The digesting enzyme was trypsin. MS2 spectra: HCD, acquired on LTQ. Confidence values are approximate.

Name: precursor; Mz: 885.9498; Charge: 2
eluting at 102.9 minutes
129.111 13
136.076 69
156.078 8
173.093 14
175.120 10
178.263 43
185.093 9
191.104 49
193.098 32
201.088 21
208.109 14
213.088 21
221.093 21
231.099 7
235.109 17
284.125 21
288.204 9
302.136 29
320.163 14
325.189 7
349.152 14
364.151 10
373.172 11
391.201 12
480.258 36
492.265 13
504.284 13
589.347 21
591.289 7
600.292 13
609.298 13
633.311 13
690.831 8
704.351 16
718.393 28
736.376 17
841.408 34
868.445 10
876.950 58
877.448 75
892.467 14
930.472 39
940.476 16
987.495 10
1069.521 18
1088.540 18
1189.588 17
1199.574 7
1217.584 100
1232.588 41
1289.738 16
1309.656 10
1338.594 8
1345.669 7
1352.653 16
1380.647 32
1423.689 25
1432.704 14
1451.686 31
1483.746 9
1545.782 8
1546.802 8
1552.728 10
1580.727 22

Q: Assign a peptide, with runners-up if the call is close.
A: QPISIYEVHAGSWQR
ID confidence: 99%

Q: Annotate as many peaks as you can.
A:
- 136.076: immonium Y
- 175.120: y1+
- 208.109: b2-H2O+
- 633.311: y5+
- 704.351: y6+
- 841.408: y7+
- 876.950: prec-H2O++
- 877.448: prec-NH3++
- 940.476: y8+
- 1069.521: y9+
- 1232.588: y10+
- 1345.669: y11+
- 1432.704: y12+
- 1451.686: b13-NH3+
- 1545.782: y13+
Likely interfering peptide: GYVLREPDGTEYAETA (2+, m/z 885.92): y2+ 191.104, b2+ 221.093, b3+ 320.163, b5+ 589.347, b6+ 718.393, b8+ 930.472, b9+ 987.495, b10+ 1088.540, b11+ 1217.584, y12+ 1338.594, b12+ 1380.647, b14+ 1580.727